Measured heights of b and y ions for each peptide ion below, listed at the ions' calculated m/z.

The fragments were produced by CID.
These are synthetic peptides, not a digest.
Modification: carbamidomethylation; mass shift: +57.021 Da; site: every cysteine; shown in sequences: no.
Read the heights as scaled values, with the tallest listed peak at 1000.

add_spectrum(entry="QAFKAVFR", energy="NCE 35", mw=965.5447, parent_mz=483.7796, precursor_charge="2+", data={175.119: (3, "y(1)+"), 200.103: (3, "b(2)+"), 238.137: (1, "b(4)++"), 310.698: (2, "y(5)++"), 322.187: (6, "y(2)+"), 323.190: (1, "b(6)++"), 347.171: (5, "b(3)+"), 384.232: (6, "y(6)++"), 396.724: (1, "b(7)++"), 419.750: (5, "y(7)++"), 421.256: (8, "y(3)+"), 475.266: (1000, "b(4)+"), 492.293: (22, "y(4)+"), 546.303: (1, "b(5)+"), 620.388: (9, "y(5)+"), 645.372: (1, "b(6)+"), 767.456: (19, "y(6)+"), 792.440: (1, "b(7)+"), 838.493: (1, "y(7)+")})

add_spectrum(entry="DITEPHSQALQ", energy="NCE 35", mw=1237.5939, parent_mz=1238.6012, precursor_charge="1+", data={459.209: (6, "b(4)+"), 459.256: (6, "y(4)+"), 546.288: (17, "y(5)+"), 556.261: (2, "b(5)+"), 683.347: (40, "y(6)+"), 693.320: (97, "b(6)+"), 780.352: (699, "b(7)+"), 780.400: (699, "y(7)+"), 908.411: (197, "b(8)+"), 909.442: (44, "y(8)+"), 979.448: (522, "b(9)+"), 1010.490: (78, "y(9)+"), 1092.532: (1000, "b(10)+"), 1123.574: (103, "y(10)+")})

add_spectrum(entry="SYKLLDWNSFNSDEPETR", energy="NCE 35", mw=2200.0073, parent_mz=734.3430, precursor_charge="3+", data={246.644: (2, "b(4)++"), 251.103: (54, "b(2)+"), 251.635: (54, "y(4)++"), 276.167: (149, "y(2)+"), 303.186: (8, "b(5)++"), 316.156: (13, "y(5)++"), 360.700: (2, "b(6)++"), 379.198: (47, "b(3)+"), 405.209: (21, "y(3)+"), 417.185: (25, "y(7)++"), 453.740: (9, "b(7)++"), 474.207: (150, "y(8)++"), 492.282: (93, "b(4)+"), 502.262: (1000, "y(4)+"), 510.761: (72, "b(8)++"), 547.741: (193, "y(9)++"), 554.277: (151, "b(9)++"), 591.257: (165, "y(10)++"), 605.366: (612, "b(5)+"), 627.811: (106, "b(10)++"), 631.305: (353, "y(5)+"), 648.279: (271, "y(11)++"), 684.833: (378, "b(11)++"), 720.393: (366, "b(6)+"), 728.349: (61, "b(12)++"), 741.318: (25, "y(12)++"), 746.332: (386, "y(6)+"), 785.862: (128, "b(13)++"), 798.832: (327, "y(13)++"), 833.364: (624, "y(7)+"), 850.384: (461, "b(14)++"), 855.374: (91, "y(14)++"), 898.910: (13, "b(15)++"), 906.472: (264, "b(7)+"), 911.916: (155, "y(15)++"), 947.406: (653, "y(8)+"), 963.431: (156, "b(16)++"), 975.963: (110, "y(16)++"), 1013.955: (25, "b(17)++"), 1020.515: (178, "b(8)+"), 1057.495: (17, "y(17)++"), 1094.475: (127, "y(9)+"), 1107.547: (116, "b(9)+"), 1181.507: (88, "y(10)+"), 1254.615: (95, "b(10)+"), 1295.550: (14, "y(11)+"), 1368.658: (17, "b(11)+"), 1455.690: (5, "b(12)+"), 1570.717: (8, "b(13)+"), 1699.760: (16, "b(14)+"), 1822.824: (3, "y(15)+")})

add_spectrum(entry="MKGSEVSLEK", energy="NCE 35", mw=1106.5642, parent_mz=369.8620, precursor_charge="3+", data={147.113: (24, "y(1)+"), 159.086: (5, "b(3)++"), 195.123: (15, "y(3)++"), 238.639: (222, "y(4)++"), 260.143: (25, "b(2)+"), 267.123: (114, "b(5)++"), 276.155: (69, "y(2)+"), 288.174: (162, "y(5)++"), 316.657: (474, "b(6)++"), 352.695: (26, "y(6)++"), 360.173: (153, "b(7)++"), 389.239: (183, "y(3)+"), 396.211: (23, "y(7)++"), 404.196: (11, "b(4)+"), 416.715: (12, "b(8)++"), 424.722: (24, "y(8)++"), 476.271: (1000, "y(4)+"), 481.237: (46, "b(9)++"), 488.769: (227, "y(9)++"), 533.239: (221, "b(5)+"), 575.340: (108, "y(5)+"), 632.307: (94, "b(6)+"), 704.383: (6, "y(6)+"), 719.339: (9, "b(7)+"), 832.423: (2, "b(8)+"), 848.436: (1, "y(8)+")})

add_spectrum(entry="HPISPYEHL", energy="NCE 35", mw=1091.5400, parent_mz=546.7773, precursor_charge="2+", data={218.121: (2, "b(4)++"), 235.119: (313, "b(2)+"), 269.161: (165, "y(2)+"), 281.137: (5, "y(4)++"), 348.179: (30, "b(6)++"), 348.203: (30, "b(3)+"), 373.179: (7, "y(6)++"), 398.203: (35, "y(3)+"), 412.701: (80, "b(7)++"), 435.235: (26, "b(4)+"), 478.248: (1000, "y(8)++"), 481.230: (560, "b(8)++"), 532.288: (14, "b(5)+"), 561.267: (4, "y(4)+"), 658.320: (94, "y(5)+"), 695.351: (20, "b(6)+"), 745.352: (252, "y(6)+"), 824.394: (167, "b(7)+"), 858.436: (325, "y(7)+"), 955.488: (186, "y(8)+"), 961.453: (13, "b(8)+")})

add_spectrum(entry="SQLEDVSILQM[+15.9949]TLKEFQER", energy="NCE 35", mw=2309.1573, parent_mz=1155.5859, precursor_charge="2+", data={329.182: (10, "b(3)+"), 432.220: (158, "y(3)+"), 458.225: (63, "b(4)+"), 573.251: (132, "b(5)+"), 579.289: (617, "y(4)+"), 599.300: (19, "y(9)++"), 663.330: (33, "y(10)++"), 672.320: (167, "b(6)+"), 708.331: (868, "y(5)+"), 719.872: (37, "y(11)++"), 759.352: (129, "b(7)+"), 776.414: (70, "y(12)++"), 819.930: (164, "y(13)++"), 836.426: (771, "y(6)+"), 866.445: (51, "b(15)++"), 869.464: (1000, "y(14)++"), 872.436: (111, "b(8)+"), 926.977: (448, "y(15)++"), 939.979: (40, "b(16)++"), 949.510: (399, "y(7)+"), 985.520: (127, "b(9)+"), 991.499: (272, "y(16)++"), 1048.041: (375, "y(17)++"), 1050.558: (625, "y(8)+"), 1068.530: (34, "b(18)++"), 1112.070: (113, "y(18)++"), 1113.579: (142, "b(10)+"), 1197.593: (378, "y(9)+"), 1260.614: (52, "b(11)+"), 1325.652: (540, "y(10)+"), 1361.662: (31, "b(12)+"), 1438.736: (740, "y(11)+"), 1474.746: (65, "b(13)+"), 1551.820: (218, "y(12)+"), 1602.841: (48, "b(14)+"), 1638.852: (444, "y(13)+"), 1731.883: (139, "b(15)+"), 1737.920: (78, "y(14)+"), 1852.947: (39, "y(15)+"), 1878.952: (45, "b(16)+"), 1981.990: (24, "y(16)+")})

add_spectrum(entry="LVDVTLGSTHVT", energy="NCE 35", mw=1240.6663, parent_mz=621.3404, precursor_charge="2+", data={213.160: (152, "b(2)+"), 219.134: (26, "y(2)+"), 301.151: (3, "y(6)++"), 328.187: (231, "b(3)+"), 356.193: (122, "y(3)+"), 408.217: (15, "y(8)++"), 427.255: (147, "b(4)+"), 457.241: (139, "y(4)+"), 512.277: (143, "b(10)++"), 515.264: (32, "y(10)++"), 528.303: (194, "b(5)+"), 544.273: (278, "y(5)+"), 561.811: (896, "b(11)++"), 564.798: (48, "y(11)++"), 601.294: (1000, "y(6)+"), 641.387: (284, "b(6)+"), 698.408: (147, "b(7)+"), 714.378: (331, "y(7)+"), 785.440: (91, "b(8)+"), 815.426: (581, "y(8)+"), 886.488: (35, "b(9)+"), 914.494: (115, "y(9)+"), 1023.547: (89, "b(10)+"), 1029.521: (558, "y(10)+"), 1122.615: (56, "b(11)+"), 1128.589: (13, "y(11)+")})

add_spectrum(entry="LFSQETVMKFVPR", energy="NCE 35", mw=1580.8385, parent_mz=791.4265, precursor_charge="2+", data={261.160: (34, "b(2)+"), 272.172: (164, "y(2)+"), 348.192: (20, "b(3)+"), 371.240: (218, "y(3)+"), 389.226: (15, "y(6)++"), 476.250: (24, "b(4)+"), 489.284: (37, "y(8)++"), 518.309: (370, "y(4)+"), 553.805: (42, "y(9)++"), 605.293: (85, "b(5)+"), 606.310: (35, "b(10)++"), 617.834: (93, "y(10)++"), 646.404: (293, "y(5)+"), 655.844: (26, "b(11)++"), 661.350: (1000, "y(11)++"), 704.371: (26, "b(12)++"), 706.341: (72, "b(6)+"), 734.884: (352, "y(12)++"), 777.444: (573, "y(6)+"), 805.409: (48, "b(7)+"), 876.512: (281, "y(7)+"), 936.450: (65, "b(8)+"), 977.560: (524, "y(8)+"), 1064.544: (59, "b(9)+"), 1106.603: (271, "y(9)+"), 1211.613: (199, "b(10)+"), 1234.661: (72, "y(10)+"), 1310.681: (226, "b(11)+"), 1321.693: (181, "y(11)+"), 1407.734: (35, "b(12)+")})

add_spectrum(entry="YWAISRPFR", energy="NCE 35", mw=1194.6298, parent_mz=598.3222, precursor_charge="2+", data={175.119: (152, "y(1)+"), 288.174: (16, "y(4)++"), 322.187: (797, "y(2)+"), 331.690: (78, "y(5)++"), 350.150: (1000, "b(2)+"), 388.232: (121, "y(6)++"), 389.206: (25, "b(6)++"), 419.240: (838, "y(3)+"), 421.187: (721, "b(3)+"), 423.751: (471, "y(7)++"), 511.266: (62, "b(8)++"), 516.791: (242, "y(8)++"), 534.271: (142, "b(4)+"), 575.341: (416, "y(4)+"), 621.303: (38, "b(5)+"), 662.373: (292, "y(5)+"), 775.457: (143, "y(6)+"), 777.404: (574, "b(6)+"), 846.494: (490, "y(7)+"), 874.457: (26, "b(7)+"), 1021.525: (591, "b(8)+"), 1032.574: (20, "y(8)+")})